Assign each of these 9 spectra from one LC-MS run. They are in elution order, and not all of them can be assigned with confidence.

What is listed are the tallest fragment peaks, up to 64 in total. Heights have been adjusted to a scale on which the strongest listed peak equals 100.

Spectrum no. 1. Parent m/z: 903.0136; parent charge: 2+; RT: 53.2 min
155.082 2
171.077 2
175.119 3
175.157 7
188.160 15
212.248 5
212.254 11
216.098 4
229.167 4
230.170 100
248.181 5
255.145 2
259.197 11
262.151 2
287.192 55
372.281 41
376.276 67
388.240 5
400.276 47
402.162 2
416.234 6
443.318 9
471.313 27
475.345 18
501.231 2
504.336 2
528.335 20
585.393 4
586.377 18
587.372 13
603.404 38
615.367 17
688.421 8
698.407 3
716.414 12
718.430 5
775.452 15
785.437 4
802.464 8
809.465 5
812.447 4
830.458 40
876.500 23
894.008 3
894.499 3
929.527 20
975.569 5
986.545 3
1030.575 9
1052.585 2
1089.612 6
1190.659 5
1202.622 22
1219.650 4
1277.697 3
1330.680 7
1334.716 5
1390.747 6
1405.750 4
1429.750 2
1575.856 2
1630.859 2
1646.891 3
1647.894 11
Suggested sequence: [TMT6plex]-GIAGSTNVTGDQVK[TMT6plex]
Est. probability: 0.99
Bond coverage: 13 of 13; Protein match: Fructose-1,6-bisphosphatase 1 (Fbp1, Q9QXD6); Protein's organism: Mus musculus
Peaks accounted for: 216.098 (int TN), 230.170 (intact tag), 259.197 (a1), 287.192 (b1), 372.281 (a2), 376.276 (y1), 400.276 (b2), 402.162 (int TGDQ), 443.318 (a3), 471.313 (b3), 475.345 (y2), 528.335 (b4), 585.393 (y3-H2O), 586.377 (y3-NH3), 587.372 (a5), 603.404 (y3), 615.367 (b5), 688.421 (a6), 698.407 (b6-H2O), 716.414 (b6), 718.430 (y4), 775.452 (y5), 802.464 (a7), 812.447 (b7-H2O), 830.458 (b7), 876.500 (y6), 894.008 (p-H2O 2+), 894.499 (p-NH3 2+), 929.527 (b8), 975.569 (y7), 1030.575 (b9), 1089.612 (y8), 1190.659 (y9), 1202.622 (b11), 1277.697 (y10), 1330.680 (b12), 1334.716 (y11), 1405.750 (y12), 1429.750 (b13)

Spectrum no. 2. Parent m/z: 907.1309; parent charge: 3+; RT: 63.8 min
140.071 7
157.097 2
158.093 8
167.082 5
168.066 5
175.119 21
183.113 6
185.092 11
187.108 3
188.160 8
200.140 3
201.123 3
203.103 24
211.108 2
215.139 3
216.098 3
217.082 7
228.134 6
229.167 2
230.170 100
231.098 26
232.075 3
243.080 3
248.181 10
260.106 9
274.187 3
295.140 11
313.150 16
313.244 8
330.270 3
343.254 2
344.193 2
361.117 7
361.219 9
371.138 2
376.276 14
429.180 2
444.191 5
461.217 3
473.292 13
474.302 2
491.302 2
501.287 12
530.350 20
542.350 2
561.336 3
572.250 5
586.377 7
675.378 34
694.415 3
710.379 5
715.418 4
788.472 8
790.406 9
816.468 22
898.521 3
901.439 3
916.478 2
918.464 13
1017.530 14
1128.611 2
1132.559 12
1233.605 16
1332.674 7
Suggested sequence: TEIDK[TMT6plex]PSQMQVTDVQDNSISVR
Est. probability: 0.99
Bond coverage: 15 of 21; Protein match: Fibronectin (Fn1, P11276); Protein's organism: Mus musculus
Peaks accounted for: 158.093 (y1-NH3), 175.119 (y1), 203.103 (a2), 230.170 (intact tag), 231.098 (b2), 274.187 (y2), 295.140 (int PSQ-H2O), 313.150 (int PSQ), 344.193 (y3-NH3), 361.219 (y3), 444.191 (int PSQM), 474.302 (y4), 542.350 (int K[TMT6plex]PS), 561.336 (y5), 572.250 (int PSQMQ), 586.377 (int IDK[TMT6plex]), 675.378 (y6), 715.418 (int EIDK[TMT6plex]), 788.472 (a5), 790.406 (y7), 816.468 (b5), 918.464 (y8), 1017.530 (y9), 1128.611 (b8), 1132.559 (y10), 1233.605 (y11), 1332.674 (y12)

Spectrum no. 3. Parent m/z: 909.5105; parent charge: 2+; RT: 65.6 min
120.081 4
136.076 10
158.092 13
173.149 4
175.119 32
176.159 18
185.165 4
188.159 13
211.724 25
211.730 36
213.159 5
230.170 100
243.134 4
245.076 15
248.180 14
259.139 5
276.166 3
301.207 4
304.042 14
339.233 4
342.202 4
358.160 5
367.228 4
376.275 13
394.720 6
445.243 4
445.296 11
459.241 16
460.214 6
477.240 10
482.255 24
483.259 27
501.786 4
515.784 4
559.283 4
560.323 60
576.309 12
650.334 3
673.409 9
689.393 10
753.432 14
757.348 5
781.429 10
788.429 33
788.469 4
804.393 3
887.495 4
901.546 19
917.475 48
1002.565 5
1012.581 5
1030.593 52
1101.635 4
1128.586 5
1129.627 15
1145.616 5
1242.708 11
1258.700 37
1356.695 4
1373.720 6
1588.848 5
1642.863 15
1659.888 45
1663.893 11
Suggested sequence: [TMT6plex]-KSDIDEIVLVGGSTR
Est. probability: 0.90
Alternative assignments: K[TMT6plex]SDIDEIVLVGGSTR (0.05)
Bond coverage: 11 of 14; Protein match: Endoplasmic reticulum chaperone BiP (Hspa5, P20029); Protein's organism: Mus musculus
Peaks accounted for, assuming the first: 158.092 (y1-NH3), 175.119 (y1), 185.165 (int IV-CO), 213.159 (int IV), 230.170 (intact tag), 243.134 (int EI), 245.076 (int DE), 259.139 (y2-NH3), 276.166 (y2), 342.202 (int EIV), 358.160 (int IDE), 445.296 (b2), 460.214 (y5-NH3), 477.240 (y5), 515.784 (b7 2+), 559.283 (y6-NH3), 560.323 (b3), 576.309 (y6), 673.409 (b4), 689.393 (y7), 788.429 (b5), 788.469 (y8), 901.546 (y9), 917.475 (b6), 1012.581 (y10-H2O), 1030.593 (y10), 1101.635 (a8), 1128.586 (y11-NH3), 1129.627 (b8), 1145.616 (y11), 1242.708 (b9), 1258.700 (y12), 1356.695 (y13-NH3), 1373.720 (y13)

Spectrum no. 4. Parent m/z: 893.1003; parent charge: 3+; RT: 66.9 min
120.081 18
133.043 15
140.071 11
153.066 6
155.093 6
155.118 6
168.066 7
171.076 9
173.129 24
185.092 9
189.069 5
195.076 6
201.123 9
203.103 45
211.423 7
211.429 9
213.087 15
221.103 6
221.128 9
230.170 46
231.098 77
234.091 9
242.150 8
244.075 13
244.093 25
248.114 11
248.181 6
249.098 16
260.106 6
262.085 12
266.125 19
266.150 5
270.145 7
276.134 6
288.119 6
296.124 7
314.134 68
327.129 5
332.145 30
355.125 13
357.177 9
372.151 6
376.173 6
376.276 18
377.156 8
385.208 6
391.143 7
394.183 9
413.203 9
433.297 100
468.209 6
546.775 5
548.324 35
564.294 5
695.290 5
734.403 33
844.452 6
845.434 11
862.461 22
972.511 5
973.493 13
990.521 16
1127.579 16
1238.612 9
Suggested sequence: TETVC[Carbamidomethyl]TFQDGALVQHQQWDGK[TMT6plex]
Est. probability: 0.90
Bond coverage: 9 of 20; Protein match: Fatty acid-binding protein 5 (Fabp5, Q05816); Protein's organism: Mus musculus
Peaks accounted for: 120.081 (imm F), 133.043 (imm C(cam)), 173.129 (int TV-CO), 201.123 (int TV), 203.103 (a2), 213.087 (b2-H2O), 230.170 (intact tag), 231.098 (b2), 234.091 (int C[Carbamidomethyl]T-CO), 242.150 (int GAL), 244.075 (int C[Carbamidomethyl]T-H2O), 244.093 (int QD), 260.106 (int VC[Carbamidomethyl]), 262.085 (int C[Carbamidomethyl]T), 266.125 (int QH), 266.150 (y3-NH3 2+), 276.134 (int FQ), 314.134 (b3-H2O), 332.145 (b3), 357.177 (int DGAL), 372.151 (int QDGA), 376.276 (y1), 394.183 (int QHQ), 413.203 (b4-H2O), 433.297 (y2), 548.324 (y3), 564.294 (y7 2+), 734.403 (y4), 844.452 (y5-H2O), 845.434 (y5-NH3), 862.461 (y5), 972.511 (y6-H2O), 973.493 (y6-NH3), 990.521 (y6), 1127.579 (y7), 1238.612 (y8-NH3)

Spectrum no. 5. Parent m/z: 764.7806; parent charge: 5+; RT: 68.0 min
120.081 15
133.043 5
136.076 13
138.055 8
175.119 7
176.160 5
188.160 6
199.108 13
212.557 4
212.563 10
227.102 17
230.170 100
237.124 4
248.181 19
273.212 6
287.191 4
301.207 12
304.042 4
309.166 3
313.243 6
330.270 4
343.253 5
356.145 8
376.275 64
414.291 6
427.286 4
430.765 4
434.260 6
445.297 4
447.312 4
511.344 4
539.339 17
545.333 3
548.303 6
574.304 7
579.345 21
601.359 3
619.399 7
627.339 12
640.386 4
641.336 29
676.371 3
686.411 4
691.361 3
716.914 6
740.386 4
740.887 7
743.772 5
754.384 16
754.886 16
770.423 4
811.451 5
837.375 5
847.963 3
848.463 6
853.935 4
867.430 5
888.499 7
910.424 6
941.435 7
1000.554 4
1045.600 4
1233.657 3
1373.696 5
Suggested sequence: [TMT6plex]-GFNC[Carbamidomethyl]ESK[TMT6plex]PEPEETC[Carbamidomethyl]FDK[TMT6plex]YTGNTYK[TMT6plex] isolated at M+2
Est. probability: 0.98
Bond coverage: 13 of 23; Protein match: Fibronectin (Fn1, P11276); Protein's organism: Mus musculus
Peaks accounted for: 120.081 (imm F), 133.043 (imm C(cam)), 136.076 (imm Y), 230.170 (intact tag), 287.191 (b1), 356.145 (int EPE), 376.275 (y1), 434.260 (b2), 539.339 (y2), 548.303 (b3), 640.386 (y3), 641.336 (b7 2+), 716.914 (y8 2+), 754.384 (b9 2+), 754.886 (b9 2+ iso1), 811.451 (y5), 837.375 (b5), 847.963 (y10 2+), 848.463 (y10 2+ iso1), 867.430 (b11 2+)

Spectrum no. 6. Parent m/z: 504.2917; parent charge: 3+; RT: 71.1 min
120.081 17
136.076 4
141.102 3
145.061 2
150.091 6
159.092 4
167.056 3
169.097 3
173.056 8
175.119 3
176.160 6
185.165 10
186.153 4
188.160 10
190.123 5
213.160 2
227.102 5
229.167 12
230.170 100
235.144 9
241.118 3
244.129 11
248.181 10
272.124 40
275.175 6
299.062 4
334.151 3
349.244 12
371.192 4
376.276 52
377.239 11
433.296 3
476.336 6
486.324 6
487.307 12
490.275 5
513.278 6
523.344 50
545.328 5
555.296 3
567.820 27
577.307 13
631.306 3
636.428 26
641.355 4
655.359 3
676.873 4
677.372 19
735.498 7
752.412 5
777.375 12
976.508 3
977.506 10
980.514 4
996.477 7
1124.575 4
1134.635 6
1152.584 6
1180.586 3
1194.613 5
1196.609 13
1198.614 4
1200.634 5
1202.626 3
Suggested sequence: [TMT6plex]-FPALTPEQK[TMT6plex] with a sodium ion in place of a proton (+21.982 Da) (unlocalised)
Est. probability: 0.90
Protein match: Fructose-bisphosphate aldolase B (Aldob, Q91Y97); Protein's organism: Mus musculus
Peaks accounted for: 120.081 (imm F), 230.170 (intact tag), 349.244 (a1), 376.276 (y1), 377.239 (b1), 486.324 (y2-H2O), 487.307 (y2-NH3), 545.328 (b3), 567.820 (y8 2+), 631.306 (int PALTPE[Cation:Na]), 655.359 (y3), 752.412 (y4), 1134.635 (y8)

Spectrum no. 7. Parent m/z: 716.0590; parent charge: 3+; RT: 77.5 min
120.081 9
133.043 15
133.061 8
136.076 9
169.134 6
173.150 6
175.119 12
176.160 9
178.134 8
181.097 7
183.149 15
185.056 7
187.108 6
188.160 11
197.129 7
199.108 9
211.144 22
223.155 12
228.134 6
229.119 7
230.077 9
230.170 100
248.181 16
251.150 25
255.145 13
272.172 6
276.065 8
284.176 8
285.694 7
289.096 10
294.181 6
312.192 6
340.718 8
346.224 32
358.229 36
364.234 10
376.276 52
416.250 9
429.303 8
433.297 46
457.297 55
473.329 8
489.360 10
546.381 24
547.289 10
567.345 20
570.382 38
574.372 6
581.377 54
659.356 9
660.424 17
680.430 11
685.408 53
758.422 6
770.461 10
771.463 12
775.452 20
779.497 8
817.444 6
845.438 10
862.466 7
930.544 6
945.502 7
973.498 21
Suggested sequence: [TMT6plex]-QVIDC[Carbamidomethyl]QLADVN[Deamidated]NLGK[TMT6plex]
Est. probability: 0.95
Bond coverage: 11 of 14; Protein match: Cytosol aminopeptidase (Lap3, Q9CPY7); Protein's organism: Mus musculus
Peaks accounted for: 133.043 (imm C(cam)), 230.170 (intact tag), 358.229 (b1), 376.276 (y1), 429.303 (a2), 433.297 (y2), 457.297 (b2), 546.381 (y3), 570.382 (b3), 660.424 (y4), 685.408 (b4), 758.422 (y5-NH3), 775.452 (y5), 817.444 (a5), 845.438 (b5), 945.502 (a6), 973.498 (b6)

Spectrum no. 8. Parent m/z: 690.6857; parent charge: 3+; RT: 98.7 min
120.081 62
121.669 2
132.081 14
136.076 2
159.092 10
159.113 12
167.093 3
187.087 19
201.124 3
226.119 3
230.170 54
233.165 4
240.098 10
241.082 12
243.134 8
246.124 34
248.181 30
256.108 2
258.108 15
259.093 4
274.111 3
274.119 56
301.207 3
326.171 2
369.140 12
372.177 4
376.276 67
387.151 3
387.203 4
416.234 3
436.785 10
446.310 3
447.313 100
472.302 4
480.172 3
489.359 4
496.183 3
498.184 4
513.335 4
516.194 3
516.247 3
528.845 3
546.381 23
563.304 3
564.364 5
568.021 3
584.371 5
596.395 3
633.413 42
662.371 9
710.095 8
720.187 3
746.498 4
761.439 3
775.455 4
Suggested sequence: SWIEEQEMGSFLSVAK[TMT6plex]
Est. probability: 0.99
Bond coverage: 8 of 15; Protein match: Cytosol aminopeptidase (Lap3, Q9CPY7); Protein's organism: Mus musculus
Peaks accounted for: 120.081 (imm F), 159.092 (imm W), 201.124 (int LS), 230.170 (intact tag), 240.098 (int EQ-H2O), 241.082 (int EE-H2O), 243.134 (int IE), 246.124 (a2), 256.108 (b2-H2O), 258.108 (int EQ), 259.093 (int EE), 274.119 (b2), 369.140 (int EEQ-H2O), 372.177 (int IEE), 376.276 (y1), 387.151 (int EEQ), 387.203 (b3), 447.313 (y2), 516.194 (int EEQE), 516.247 (b4), 546.381 (y3), 633.413 (y4), 746.498 (y5)

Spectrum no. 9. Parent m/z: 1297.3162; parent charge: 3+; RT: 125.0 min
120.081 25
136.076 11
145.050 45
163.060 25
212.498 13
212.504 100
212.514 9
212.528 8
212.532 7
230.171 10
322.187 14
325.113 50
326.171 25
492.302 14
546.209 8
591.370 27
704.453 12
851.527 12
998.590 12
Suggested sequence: [TMT6plex]-YVVLFFYPLDFTFVC[Carbamidomethyl]PTEIIAFSDHAEDFR isolated at M+2
Est. probability: 0.60
Peaks accounted for: 120.081 (imm F), 136.076 (imm Y), 230.171 (intact tag), 322.187 (y2), 326.171 (int PLD), 492.302 (b2), 591.370 (b3), 704.453 (b4), 851.527 (b5), 998.590 (b6)

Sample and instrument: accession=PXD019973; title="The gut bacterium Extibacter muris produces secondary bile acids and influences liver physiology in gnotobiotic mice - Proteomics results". The sample was prepared from Mus musculus. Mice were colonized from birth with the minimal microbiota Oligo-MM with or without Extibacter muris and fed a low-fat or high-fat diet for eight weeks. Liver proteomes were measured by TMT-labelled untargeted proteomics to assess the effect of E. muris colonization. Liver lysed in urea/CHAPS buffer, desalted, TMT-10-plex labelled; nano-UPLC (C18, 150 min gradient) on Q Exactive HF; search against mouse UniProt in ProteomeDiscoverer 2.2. Experimental condition: material: liver. Proteolysis was carried out with trypsin. Note that the instrument was Q Exactive HF.